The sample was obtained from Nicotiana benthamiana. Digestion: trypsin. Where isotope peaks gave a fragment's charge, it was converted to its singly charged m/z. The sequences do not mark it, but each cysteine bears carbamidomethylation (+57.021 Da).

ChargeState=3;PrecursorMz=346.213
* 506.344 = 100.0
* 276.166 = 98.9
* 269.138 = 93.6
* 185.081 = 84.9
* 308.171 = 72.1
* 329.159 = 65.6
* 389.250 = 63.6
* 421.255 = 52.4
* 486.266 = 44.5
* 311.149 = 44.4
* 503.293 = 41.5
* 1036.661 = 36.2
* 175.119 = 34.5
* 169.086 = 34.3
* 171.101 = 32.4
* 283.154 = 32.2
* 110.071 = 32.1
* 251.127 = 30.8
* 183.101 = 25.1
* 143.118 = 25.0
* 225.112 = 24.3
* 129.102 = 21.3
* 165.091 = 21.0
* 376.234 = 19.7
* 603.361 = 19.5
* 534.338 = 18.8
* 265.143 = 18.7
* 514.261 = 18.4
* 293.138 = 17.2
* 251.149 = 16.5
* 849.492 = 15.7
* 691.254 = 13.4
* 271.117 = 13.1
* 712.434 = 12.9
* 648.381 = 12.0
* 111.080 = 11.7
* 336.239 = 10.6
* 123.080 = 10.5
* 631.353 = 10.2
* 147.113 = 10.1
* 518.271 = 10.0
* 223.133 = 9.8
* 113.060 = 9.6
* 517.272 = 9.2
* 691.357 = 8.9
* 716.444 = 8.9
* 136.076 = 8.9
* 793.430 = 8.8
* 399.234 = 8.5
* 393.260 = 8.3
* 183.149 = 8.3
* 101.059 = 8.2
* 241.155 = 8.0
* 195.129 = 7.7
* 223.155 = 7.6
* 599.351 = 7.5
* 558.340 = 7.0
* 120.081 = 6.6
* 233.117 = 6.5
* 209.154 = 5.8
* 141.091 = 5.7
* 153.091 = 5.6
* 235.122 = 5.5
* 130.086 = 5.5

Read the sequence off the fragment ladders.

The precursor has m/z 346.213 and charge 3+, which gives a neutral mass of 1035.617 Da.

With water plus a proton (19.018) as the starting point, the y ladder from the C-terminus reads:
y1 175.119: +156.101 = R
y2 276.166: +101.047 = T
y3 389.250: +113.084 = L/I
y4 503.293: +114.043 = N
From: last y ion; to: whole peptide (MH+); difference: 533.33 = residues not identified by this step

b fragments, read from the N-terminus, starting with one proton (1.007):
b 308.171: +307.164 = residues not identified by this step
b 421.255: +113.084 = L/I
b 534.338: +113.083 = L/I
b 648.381: +114.043 = N
Remainder from the last b ion to MH+ minus water: 370.23 = residues not identified by this step

So far the sequence reads {307.164}LLNLTR, with masses in place of the unread parts. Any L could be I.

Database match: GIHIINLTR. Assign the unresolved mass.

Gap 307.164 -> GIH (307.164)
The whole peptide comes to 1035.619 Da, against 1035.617 measured.

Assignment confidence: firm, 99%
Annotated peaks:
- 506.344: a(5)
- 276.166: y(2)
- 308.171: b(3)
- 389.250: y(3)
- 421.255: b(4)
- 486.266: y(4)-17
- 503.293: y(4)
- 175.119: y(1)
- 110.071: H immonium
- 143.118: a(2)
- 534.338: b(5)
- 849.492: y(7)-17
- 712.434: y(6)-17
- 648.381: b(6)
- 631.353: b(6)-17
- 393.260: a(4)
- 195.129: y(3)^2
- 599.351: y(5)-17